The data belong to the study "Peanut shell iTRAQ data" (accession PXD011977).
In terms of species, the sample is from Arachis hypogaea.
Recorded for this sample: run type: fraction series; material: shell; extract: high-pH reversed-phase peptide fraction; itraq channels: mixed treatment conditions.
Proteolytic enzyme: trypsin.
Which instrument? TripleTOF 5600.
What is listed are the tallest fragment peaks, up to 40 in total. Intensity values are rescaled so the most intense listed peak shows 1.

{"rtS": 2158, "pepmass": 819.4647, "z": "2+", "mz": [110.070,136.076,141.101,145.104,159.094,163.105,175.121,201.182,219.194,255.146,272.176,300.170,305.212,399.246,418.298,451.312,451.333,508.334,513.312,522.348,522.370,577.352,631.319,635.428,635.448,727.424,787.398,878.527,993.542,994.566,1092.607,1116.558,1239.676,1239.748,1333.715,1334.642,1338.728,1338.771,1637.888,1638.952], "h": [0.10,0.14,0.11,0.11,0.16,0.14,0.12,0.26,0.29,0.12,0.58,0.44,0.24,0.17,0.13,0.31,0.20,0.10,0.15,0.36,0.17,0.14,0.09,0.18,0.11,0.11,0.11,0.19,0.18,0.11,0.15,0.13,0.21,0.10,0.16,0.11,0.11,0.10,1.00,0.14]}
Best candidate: WIVFVDNEIAK[iTRAQ8plex] (99%)
Molecular formula: C71[13C]7H120N17[15N]O20
Calculated monoisotopic mass: 1636.9131 Da
Precursor mass error: +1.0 ppm
Bonds covered: 8 of 10
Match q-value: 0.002
Organism: Arachis hypogaea
Order taken from the database: W1-I2, N7-E8
Labelled peaks: {"159.094": "immonium W", "272.176": "a2", "300.170": "b2", "305.212": "tag ion", "399.246": "b3", "451.312": "y1", "522.348": "y2", "635.448": "y3", "878.527": "y5", "993.542": "y6", "1092.607": "y7", "1116.558": "b9", "1239.676": "y8", "1338.771": "y9"}